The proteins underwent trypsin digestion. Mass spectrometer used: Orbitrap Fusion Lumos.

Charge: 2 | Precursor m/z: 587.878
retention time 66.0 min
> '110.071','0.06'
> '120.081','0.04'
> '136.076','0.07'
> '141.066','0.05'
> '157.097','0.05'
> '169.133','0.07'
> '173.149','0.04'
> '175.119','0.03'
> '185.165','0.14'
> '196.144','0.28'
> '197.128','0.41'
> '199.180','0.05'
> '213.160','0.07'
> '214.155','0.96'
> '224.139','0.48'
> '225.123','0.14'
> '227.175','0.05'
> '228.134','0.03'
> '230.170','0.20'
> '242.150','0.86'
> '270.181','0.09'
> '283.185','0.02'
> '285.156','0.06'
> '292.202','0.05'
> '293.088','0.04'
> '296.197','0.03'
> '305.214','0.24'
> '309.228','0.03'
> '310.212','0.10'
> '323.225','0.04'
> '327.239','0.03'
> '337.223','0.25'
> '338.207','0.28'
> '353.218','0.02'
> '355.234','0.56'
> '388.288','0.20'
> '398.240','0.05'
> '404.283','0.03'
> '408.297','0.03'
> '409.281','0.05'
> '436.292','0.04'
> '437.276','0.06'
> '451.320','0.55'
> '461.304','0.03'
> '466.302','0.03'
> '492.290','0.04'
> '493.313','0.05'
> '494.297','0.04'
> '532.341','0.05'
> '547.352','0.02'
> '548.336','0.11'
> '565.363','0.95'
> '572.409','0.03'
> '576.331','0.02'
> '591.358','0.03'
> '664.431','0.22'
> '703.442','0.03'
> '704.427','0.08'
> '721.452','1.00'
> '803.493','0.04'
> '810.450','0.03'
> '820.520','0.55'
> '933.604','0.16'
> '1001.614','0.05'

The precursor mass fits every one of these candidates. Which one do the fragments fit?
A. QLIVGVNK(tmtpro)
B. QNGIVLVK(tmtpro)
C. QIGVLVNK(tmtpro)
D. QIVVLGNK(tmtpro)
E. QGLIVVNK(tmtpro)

QLIVGVNK(tmtpro), labeled A. Matched b and y fragment ions: 8 for A, 1 for B, 6 for C, 4 for D and 3 for E.

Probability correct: 98%
Labelled peaks: 451.32 = y1, 565.36 = y2, 664.43 = y3, 721.45 = y4, 820.52 = y5, 933.60 = y6, 242.15 = b2, 355.23 = b3, 547.35 = y2-H2O, 548.34 = y2-NH3, 703.44 = y4-H2O, 704.43 = y4-NH3, 803.49 = y5-NH3, 224.14 = b2-H2O, 225.12 = b2-NH3, 337.22 = b3-H2O, 338.21 = b3-NH3, 436.29 = b4-H2O, 437.28 = b4-NH3, 493.31 = b5-H2O, 494.30 = b5-NH3, 214.16 = a2, 327.24 = a3, 157.10 = int VG, 185.17 = int IV-CO, 199.18 = int LI-CO, 213.16 = int IV, 227.18 = int LI, 270.18 = int IVG, 305.21 = whole tag